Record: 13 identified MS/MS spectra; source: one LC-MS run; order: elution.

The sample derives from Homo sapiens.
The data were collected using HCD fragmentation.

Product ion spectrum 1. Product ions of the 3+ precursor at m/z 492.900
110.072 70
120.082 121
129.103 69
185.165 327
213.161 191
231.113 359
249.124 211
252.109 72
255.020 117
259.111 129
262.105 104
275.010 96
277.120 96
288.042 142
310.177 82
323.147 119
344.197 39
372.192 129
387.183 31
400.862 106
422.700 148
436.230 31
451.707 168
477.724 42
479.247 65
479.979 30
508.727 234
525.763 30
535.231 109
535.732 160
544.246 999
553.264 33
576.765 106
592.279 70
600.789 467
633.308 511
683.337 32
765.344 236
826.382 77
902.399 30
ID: EFIANHPDYKQD - firm
Modifications: none; Molecular formula: C66H93N17O22; Taxon: Homo sapiens
Peak labels: H immonium = 110.072, F immonium = 120.082, a2 = 249.124, internal NH = 252.109, b2-H2O = 259.111, y2 = 262.105, b2 = 277.120, internal ANH = 323.147, b3-H2O = 372.192, y10^3 = 400.862, internal IANH = 436.230, y7^2 = 451.707, y8^2 = 508.727, b9-NH3^2 = 535.732, b9^2 = 544.246, y4 = 553.264, y10-NH3^2 = 592.279, y10^2 = 600.789, y6 = 765.344, y7 = 902.399

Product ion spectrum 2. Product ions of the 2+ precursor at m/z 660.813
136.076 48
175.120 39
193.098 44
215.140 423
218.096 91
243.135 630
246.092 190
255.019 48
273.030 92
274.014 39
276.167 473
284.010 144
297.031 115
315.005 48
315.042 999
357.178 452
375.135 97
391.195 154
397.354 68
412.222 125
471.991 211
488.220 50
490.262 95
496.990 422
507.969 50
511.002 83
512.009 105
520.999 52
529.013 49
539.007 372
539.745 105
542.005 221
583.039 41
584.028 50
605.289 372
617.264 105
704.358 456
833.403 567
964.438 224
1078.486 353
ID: LENMEVDVDTR - firm
Modifications: none; Molecular formula: C53H89N15O22S; Taxon: Homo sapiens
Peak labels: y1 = 175.120, a2 = 215.140, internal NM-CO = 218.096, b2 = 243.135, internal NM = 246.092, y2 = 276.167, b3 = 357.178, internal ENM = 375.135, y3 = 391.195, b4 = 488.220, y4 = 490.262, y9^2 = 539.745, y5 = 605.289, b5 = 617.264, y6 = 704.358, y7 = 833.403, y8 = 964.438, y9 = 1078.486

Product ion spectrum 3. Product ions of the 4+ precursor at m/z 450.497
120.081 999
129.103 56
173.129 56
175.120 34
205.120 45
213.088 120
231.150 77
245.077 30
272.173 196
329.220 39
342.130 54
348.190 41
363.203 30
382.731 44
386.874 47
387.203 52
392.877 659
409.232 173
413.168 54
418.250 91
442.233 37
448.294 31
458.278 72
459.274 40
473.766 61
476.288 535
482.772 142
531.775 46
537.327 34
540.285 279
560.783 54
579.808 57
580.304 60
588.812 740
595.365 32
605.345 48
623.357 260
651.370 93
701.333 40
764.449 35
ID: KSLFFPDEAINKHPR - firm
Modifications: none; Molecular formula: C83H127N23O22; Taxon: Homo sapiens
Peak labels: F immonium = 120.081, y1 = 175.120, y3^2 = 205.120, internal PD = 213.088, internal DE = 245.077, y2 = 272.173, b3 = 329.220, internal PDE = 342.130, internal SLF = 348.190, y6^2 = 382.731, y10^3 = 392.877, y3 = 409.232, internal PDEA = 413.168, y7^2 = 418.250, a4 = 448.294, b4-H2O = 458.278, y8-H2O^2 = 473.766, b4 = 476.288, y8^2 = 482.772, y9-NH3^2 = 531.775, y4 = 537.327, y9^2 = 540.285, y10-H2O^2 = 579.808, y10-H2O^2 13C = 580.304, y10^2 = 588.812, a5 = 595.365, b5-H2O = 605.345, b5 = 623.357, y5 = 651.370, y6 = 764.449

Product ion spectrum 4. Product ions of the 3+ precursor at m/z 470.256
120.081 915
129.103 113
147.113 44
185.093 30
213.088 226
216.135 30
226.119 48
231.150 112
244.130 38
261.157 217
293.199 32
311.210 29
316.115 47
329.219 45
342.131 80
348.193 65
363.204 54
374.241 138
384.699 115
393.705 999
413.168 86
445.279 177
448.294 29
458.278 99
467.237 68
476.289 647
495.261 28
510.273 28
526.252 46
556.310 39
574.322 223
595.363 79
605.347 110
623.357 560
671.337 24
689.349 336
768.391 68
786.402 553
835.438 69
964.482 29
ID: KSLFFPDEAINK - firm
Modifications: none; Molecular formula: C66H101N15O19; Taxon: Homo sapiens
Peak labels: F immonium = 120.081, y1-H2O = 129.103, y1 = 147.113, internal PD-CO = 185.093, internal PD = 213.088, b2 = 216.135, y2-NH3 = 244.130, y2 = 261.157, b3-H2O = 311.210, internal DEA = 316.115, b3 = 329.219, internal PDE = 342.131, internal SLF = 348.193, y3 = 374.241, y7-H2O^2 = 384.699, y7^2 = 393.705, internal PDEA = 413.168, y4 = 445.279, a4 = 448.294, b4-H2O = 458.278, y8^2 = 467.237, b4 = 476.289, internal SLFF = 495.261, internal PDEAI = 526.252, y5-H2O = 556.310, y5 = 574.322, a5 = 595.363, b5-H2O = 605.347, b5 = 623.357, y6-H2O = 671.337, y6 = 689.349, y7-H2O = 768.391, y7 = 786.402, b7 = 835.438, b8 = 964.482

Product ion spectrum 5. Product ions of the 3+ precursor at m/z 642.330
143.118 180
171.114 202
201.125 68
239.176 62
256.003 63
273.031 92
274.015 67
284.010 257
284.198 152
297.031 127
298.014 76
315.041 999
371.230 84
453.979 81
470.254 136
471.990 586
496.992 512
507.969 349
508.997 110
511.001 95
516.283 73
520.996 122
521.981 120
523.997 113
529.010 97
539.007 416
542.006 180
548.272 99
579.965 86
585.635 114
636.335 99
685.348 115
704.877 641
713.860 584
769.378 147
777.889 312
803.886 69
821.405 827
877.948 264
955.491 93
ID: GLLSQGSPLSWEETKRH - good
Modifications: none; Molecular formula: C84H133N25O27; Taxon: Homo sapiens
Peak labels: a2 = 143.118, b2 = 171.114, b3 = 284.198, b4 = 371.230, y15^3 = 585.635, parent-H2O^3 = 636.335, y11^2 = 685.348, y12^2 = 713.860, y13-NH3^2 = 769.378, y13^2 = 777.889, y14^2 = 821.405, y15^2 = 877.948

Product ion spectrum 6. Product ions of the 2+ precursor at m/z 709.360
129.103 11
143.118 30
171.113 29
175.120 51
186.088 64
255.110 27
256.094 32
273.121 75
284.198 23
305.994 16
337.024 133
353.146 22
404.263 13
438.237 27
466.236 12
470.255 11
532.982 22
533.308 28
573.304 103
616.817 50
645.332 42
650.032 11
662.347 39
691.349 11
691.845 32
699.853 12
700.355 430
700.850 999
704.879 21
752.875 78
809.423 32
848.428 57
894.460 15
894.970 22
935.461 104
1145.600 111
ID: QGSPLSWEETKR - firm
Modifications: none; Molecular formula: C61H96N18O21; Taxon: Homo sapiens
Peak labels: y1 = 175.120, b2 = 186.088, b3-H2O = 255.110, b3-NH3 = 256.094, b3 = 273.121, b4-NH3 = 353.146, y3 = 404.263, b5-NH3 = 466.236, y4 = 533.308, y9^2 = 573.304, y10^2 = 616.817, y11^2 = 645.332, y5 = 662.347, parent-H2O^2 = 700.355, parent-NH3^2 = 700.850, y6 = 848.428, y7 = 935.461, y9 = 1145.600

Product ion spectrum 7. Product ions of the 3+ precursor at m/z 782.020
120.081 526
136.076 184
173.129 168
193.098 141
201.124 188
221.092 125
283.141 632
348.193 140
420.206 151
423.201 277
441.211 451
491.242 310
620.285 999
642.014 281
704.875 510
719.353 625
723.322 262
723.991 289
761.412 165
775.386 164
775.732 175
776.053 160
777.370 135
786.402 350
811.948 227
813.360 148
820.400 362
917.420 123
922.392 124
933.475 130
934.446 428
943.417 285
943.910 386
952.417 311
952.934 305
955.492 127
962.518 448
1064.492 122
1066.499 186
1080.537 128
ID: GTPGQPYGGTMSEFNTVEANMR - good
Modifications: none; Molecular formula: C98H150N28O35S2; Taxon: Homo sapiens
Peak labels: F immonium = 120.081, Y immonium = 136.076, internal TV-CO = 173.129, internal YG-CO = 193.098, internal TV = 201.124, internal YG = 221.092, internal PGQ = 283.141, y3 = 420.206, b5-H2O = 423.201, b5 = 441.211, y4 = 491.242, y5 = 620.285, y6 = 719.353, y15-H2O^2 = 813.360, y7 = 820.400, y8-NH3 = 917.420, y8 = 934.446, y17-H2O^2 = 943.417, y17-NH3^2 = 943.910, y17^2 = 952.417, y9-NH3 = 1064.492

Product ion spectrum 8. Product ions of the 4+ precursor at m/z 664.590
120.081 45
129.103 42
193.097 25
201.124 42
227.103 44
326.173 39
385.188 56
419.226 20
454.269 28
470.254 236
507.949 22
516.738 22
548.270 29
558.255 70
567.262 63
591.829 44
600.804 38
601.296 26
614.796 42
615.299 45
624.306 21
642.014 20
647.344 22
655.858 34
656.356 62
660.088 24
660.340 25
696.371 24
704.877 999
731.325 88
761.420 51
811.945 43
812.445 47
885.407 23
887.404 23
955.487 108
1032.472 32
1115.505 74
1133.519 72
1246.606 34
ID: FPRLGC(cam)PGFTLPEVKPNPVEGGASK picked at isotope +1 - good
Modifications: carbamidomethylation on C6; Molecular formula: C120H188N32O34S; Taxon: Homo sapiens
Peak labels: F immonium = 120.081, y1-H2O = 129.103, internal PE = 227.103, internal PEV = 326.173, y5 = 419.226, internal PEVK = 454.269, y14^3 = 470.254, y15^3 = 507.949, y6 = 548.270, y12^2 = 591.829, y19^3 = 642.014, y7 = 647.344, y13^2 = 656.356, y14-NH3^2 = 696.371, y14^2 = 704.877, y15^2 = 761.420, y16^2 = 811.945, y16^2 13C = 812.445, y10 = 955.487

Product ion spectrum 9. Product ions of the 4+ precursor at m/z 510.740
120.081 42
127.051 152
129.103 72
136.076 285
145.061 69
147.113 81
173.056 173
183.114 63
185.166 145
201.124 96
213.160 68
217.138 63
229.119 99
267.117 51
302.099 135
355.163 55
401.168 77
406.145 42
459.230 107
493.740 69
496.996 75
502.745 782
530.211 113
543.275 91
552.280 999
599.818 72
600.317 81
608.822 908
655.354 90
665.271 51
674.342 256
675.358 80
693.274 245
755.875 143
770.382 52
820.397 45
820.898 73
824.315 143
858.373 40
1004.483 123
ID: GDEVEYMLVSFDHENKK - firm
Modifications: none; Molecular formula: C89H134N22O31S; Taxon: Homo sapiens
Peak labels: F immonium = 120.081, y1-H2O = 129.103, Y immonium = 136.076, a2 = 145.061, y1 = 147.113, b2 = 173.056, internal LV-CO = 185.166, internal EV-CO = 201.124, internal LV = 213.160, internal EV = 229.119, b3 = 302.099, b4 = 401.168, y7^2 = 459.230, y8-H2O^2 = 493.740, y8^2 = 502.745, b5 = 530.211, y9-H2O^2 = 543.275, y9^2 = 552.280, y10-H2O^2 = 599.818, y10-H2O^2 13C = 600.317, y10^2 = 608.822, y5 = 655.354, y11^2 = 674.342, b6 = 693.274, y12^2 = 755.875, y6 = 770.382, y13^2 = 820.397, y13^2 13C = 820.898, b7 = 824.315, y8 = 1004.483

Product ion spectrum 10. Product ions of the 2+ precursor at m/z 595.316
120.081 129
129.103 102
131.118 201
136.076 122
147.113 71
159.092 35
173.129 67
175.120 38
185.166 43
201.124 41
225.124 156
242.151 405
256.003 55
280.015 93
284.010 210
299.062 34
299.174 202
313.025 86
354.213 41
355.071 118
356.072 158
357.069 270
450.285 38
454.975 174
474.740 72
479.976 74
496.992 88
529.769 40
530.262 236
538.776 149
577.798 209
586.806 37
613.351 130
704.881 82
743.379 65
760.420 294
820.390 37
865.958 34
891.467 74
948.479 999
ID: LQGMFYFRK - firm
Modifications: none; Molecular formula: C57H84N14O12S; Taxon: Homo sapiens
Peak labels: F immonium = 120.081, y1-H2O = 129.103, Y immonium = 136.076, y1 = 147.113, b2-NH3 = 225.124, b2 = 242.151, b3 = 299.174, y3 = 450.285, y7^2 = 474.740, y8-NH3^2 = 530.262, y8^2 = 538.776, parent-NH3^2 = 586.806, y4 = 613.351, y5 = 760.420, y6 = 891.467, y7 = 948.479

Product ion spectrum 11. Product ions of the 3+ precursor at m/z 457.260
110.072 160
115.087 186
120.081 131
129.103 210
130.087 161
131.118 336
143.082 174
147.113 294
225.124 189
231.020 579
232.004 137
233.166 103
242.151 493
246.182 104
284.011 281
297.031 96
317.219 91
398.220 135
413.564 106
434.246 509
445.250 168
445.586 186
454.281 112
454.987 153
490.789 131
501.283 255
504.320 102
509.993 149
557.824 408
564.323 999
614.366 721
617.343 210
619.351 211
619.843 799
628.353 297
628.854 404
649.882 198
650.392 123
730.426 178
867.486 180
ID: LQFLHIYHAVK picked at isotope +1 - good
Modifications: none; Molecular formula: C67H101N17O14; Taxon: Homo sapiens
Peak labels: H immonium = 110.072, F immonium = 120.081, y1-H2O = 129.103, y1-NH3 = 130.087, y1 = 147.113, b2-NH3 = 225.124, b2 = 242.151, y2 = 246.182, y3 = 317.219, internal FLH = 398.220, y7^2 = 434.246, y4 = 454.281, y8^2 = 490.789, y9^2 = 564.323, y5 = 617.343, y10-NH3^2 = 619.843, y10^2 = 628.353, y10^2 13C = 628.854, y6 = 730.426, y7 = 867.486

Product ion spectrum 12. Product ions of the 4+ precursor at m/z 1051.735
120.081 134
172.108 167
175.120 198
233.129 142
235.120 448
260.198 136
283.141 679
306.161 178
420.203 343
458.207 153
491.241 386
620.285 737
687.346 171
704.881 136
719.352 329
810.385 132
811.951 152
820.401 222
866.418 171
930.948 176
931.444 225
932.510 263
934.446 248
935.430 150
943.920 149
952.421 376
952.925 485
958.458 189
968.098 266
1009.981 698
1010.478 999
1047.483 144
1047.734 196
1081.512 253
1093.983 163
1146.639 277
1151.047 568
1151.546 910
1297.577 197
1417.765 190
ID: HPTLWRPEYGSYMIEGTPGQPYGGTMSEFNTVEANMR - good
Modifications: none; Molecular formula: C185H271N49O58S3; Taxon: Homo sapiens
Peak labels: F immonium = 120.081, y1 = 175.120, b2 = 235.120, internal PGQ = 283.141, y2 = 306.161, y3 = 420.203, y4 = 491.241, y5 = 620.285, y6 = 719.352, y7 = 820.401, b14^2 = 866.418, b15^2 = 930.948, b15^2 13C = 931.444, y8 = 934.446, y17^2 = 952.421, y17^2 13C = 952.925, b17^2 = 1009.981, b17^2 13C = 1010.478, parent-NH3^4 = 1047.483, parent-NH3^4 13C = 1047.734, y9 = 1081.512, b20^2 = 1151.047, b20^2 13C = 1151.546, y11 = 1297.577

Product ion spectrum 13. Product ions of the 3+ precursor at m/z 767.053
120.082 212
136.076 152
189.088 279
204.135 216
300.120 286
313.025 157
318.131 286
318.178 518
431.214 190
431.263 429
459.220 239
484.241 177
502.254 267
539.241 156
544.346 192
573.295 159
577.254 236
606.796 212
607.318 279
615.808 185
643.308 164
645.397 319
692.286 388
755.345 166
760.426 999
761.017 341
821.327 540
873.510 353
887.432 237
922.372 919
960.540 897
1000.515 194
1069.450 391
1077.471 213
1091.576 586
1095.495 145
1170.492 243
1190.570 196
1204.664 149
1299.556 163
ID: STELAAEEYTLMSIDTIINGK - firm
Modifications: none; Molecular formula: C99H163N23O37S; Taxon: Homo sapiens
Peak labels: Y immonium = 136.076, b2 = 189.088, y2 = 204.135, b3-H2O = 300.120, b3 = 318.131, y3 = 318.178, b4 = 431.214, y4 = 431.263, b5-H2O = 484.241, b5 = 502.254, y5 = 544.346, b6 = 573.295, y6 = 645.397, y7 = 760.426, y8 = 873.510, y9 = 960.540, b10-H2O = 1077.471, y10 = 1091.576, b10 = 1095.495, b11-H2O = 1190.570, y11 = 1204.664
Probable second peptide in the scan: DKNTPSPFIETFTEDDEASR, charge 3, m/z 767.02; its peaks: b4 = 459.220, b6 = 643.308, y6 = 692.286, y7 = 821.327, b8 = 887.432, b9 = 1000.515, y9 = 1069.450, y10 = 1170.492